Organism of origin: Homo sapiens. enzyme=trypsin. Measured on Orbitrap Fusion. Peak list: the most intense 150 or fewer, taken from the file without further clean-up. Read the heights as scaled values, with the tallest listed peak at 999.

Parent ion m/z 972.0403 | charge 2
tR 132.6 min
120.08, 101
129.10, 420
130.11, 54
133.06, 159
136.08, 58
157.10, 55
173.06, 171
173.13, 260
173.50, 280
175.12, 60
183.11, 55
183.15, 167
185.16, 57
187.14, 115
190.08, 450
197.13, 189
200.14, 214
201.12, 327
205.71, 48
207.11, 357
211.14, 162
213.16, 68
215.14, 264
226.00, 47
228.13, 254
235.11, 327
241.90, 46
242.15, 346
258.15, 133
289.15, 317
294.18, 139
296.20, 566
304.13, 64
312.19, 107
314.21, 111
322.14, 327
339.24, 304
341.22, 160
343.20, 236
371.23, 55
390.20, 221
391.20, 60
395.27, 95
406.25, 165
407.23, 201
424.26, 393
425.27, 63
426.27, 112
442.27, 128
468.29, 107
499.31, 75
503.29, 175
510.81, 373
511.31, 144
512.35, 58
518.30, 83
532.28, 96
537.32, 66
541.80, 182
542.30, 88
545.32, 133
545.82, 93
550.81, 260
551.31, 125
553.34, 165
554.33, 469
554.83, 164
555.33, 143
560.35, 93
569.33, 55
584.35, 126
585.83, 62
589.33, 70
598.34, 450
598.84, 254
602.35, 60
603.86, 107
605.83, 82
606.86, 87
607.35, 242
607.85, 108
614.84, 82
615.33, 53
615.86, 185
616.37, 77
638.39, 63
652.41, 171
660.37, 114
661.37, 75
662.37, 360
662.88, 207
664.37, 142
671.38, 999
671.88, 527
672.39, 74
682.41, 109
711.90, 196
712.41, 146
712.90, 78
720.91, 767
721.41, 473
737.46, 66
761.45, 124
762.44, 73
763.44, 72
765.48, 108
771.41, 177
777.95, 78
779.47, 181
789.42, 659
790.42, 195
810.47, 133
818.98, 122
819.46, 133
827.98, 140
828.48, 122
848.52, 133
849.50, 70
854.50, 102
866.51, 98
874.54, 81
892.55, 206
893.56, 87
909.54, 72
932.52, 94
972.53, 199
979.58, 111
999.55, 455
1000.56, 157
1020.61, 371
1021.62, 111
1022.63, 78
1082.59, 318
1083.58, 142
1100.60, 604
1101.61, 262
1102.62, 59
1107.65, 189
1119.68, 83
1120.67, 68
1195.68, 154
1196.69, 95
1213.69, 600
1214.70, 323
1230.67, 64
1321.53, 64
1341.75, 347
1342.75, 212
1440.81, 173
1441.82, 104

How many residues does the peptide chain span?
Length: 18 residues.

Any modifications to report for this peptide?
Negative.

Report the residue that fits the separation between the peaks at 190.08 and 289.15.
Subtraction gives 99.07, which matches the residue mass of valine (V) (99.07).

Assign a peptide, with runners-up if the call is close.
SFSPLKEPLTIQVLTVGN
Probability correct: 90%

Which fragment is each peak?
133.06 y(1)+; 190.08 y(2)+; 289.15 y(3)+; 390.20 y(4)+; 503.29 y(5)+; 602.35 y(6)+; 235.11 b(2)+; 322.14 b(3)+; 532.28 b(5)+; 660.37 b(6)+; 789.42 b(7)+; 999.55 b(9)+; 1100.60 b(10)+; 550.81 b(10)++; 1213.69 b(11)+; 607.35 b(11)++; 1341.75 b(12)+; 671.38 b(12)++; 1440.81 b(13)+; 720.91 b(13)++; 827.98 b(15)++; 173.06 y(2)-NH3+; 584.35 y(6)-H2O+; 304.13 b(3)-H2O+; 771.41 b(7)-H2O+; 1082.59 b(10)-H2O+; 541.80 b(10)-H2O++; 1195.68 b(11)-H2O+; 598.34 b(11)-H2O++; 662.37 b(12)-H2O++; 711.90 b(13)-H2O++; 818.98 b(15)-H2O++; 819.46 b(15)-NH3++; 207.11 a(2)+; 129.10 internal-VG-CO; 157.10 internal-VG; 173.13 internal-TV-CO; 183.11 internal-TV-H2O; 183.15 internal-PL-CO; 185.16 internal-VL-CO; 187.14 internal-LT-CO; 197.13 internal-LT-H2O; 200.14 internal-QV-CO; 201.12 internal-TV; 211.14 internal-PL; 213.16 internal-VL; 215.14 internal-LT; 228.13 internal-QV; 242.15 internal-IQ; 258.15 internal-KE; 294.18 internal-PLT-H2O; 296.20 internal-VLT-H2O; 312.19 internal-PLT; 314.21 internal-VLT; 339.24 internal-PLK; 341.22 internal-IQV; 343.20 internal-TIQ; 371.23 internal-LKE; 426.27 internal-SPLK; 442.27 internal-TIQV; 468.29 internal-PLKE; 553.34 internal-PLTIQ; 652.41 internal-PLTIQV; 120.08 imm. F; 130.11 internal-VG-CO iso1; 391.20 y(4)+ iso1; 542.30 b(10)-H2O++ iso1; 551.31 b(10)++ iso1; 598.84 b(11)-H2O++ iso1; 607.85 b(11)++ iso1; 661.37 b(6)+ iso1; 662.88 b(12)-H2O++ iso1; 671.88 b(12)++ iso1; 712.41 b(13)-H2O++ iso1; 721.41 b(13)++ iso1; 790.42 b(7)+ iso1; 1000.56 b(9)+ iso1; 1101.61 b(10)+ iso1; 1102.62 b(10)+ iso2; 1196.69 b(11)-H2O+ iso1; 1214.70 b(11)+ iso1; 1342.75 b(12)+ iso1; 1441.82 b(13)+ iso1

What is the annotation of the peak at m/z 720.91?
The ion b(13)++ gives the peak at m/z 720.91; it corresponds to the first 13 residues (SFSPLKEPLTIQV), charge 2+.

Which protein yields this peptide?
A disintegrin and metalloproteinase with thrombospondin motifs 1 (ADAMTS1, Q9UHI8), residues 813 to 830.

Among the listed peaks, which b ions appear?
b2, b3, b5, b6, b7, b9, b10, b11, b12, b13 and b15.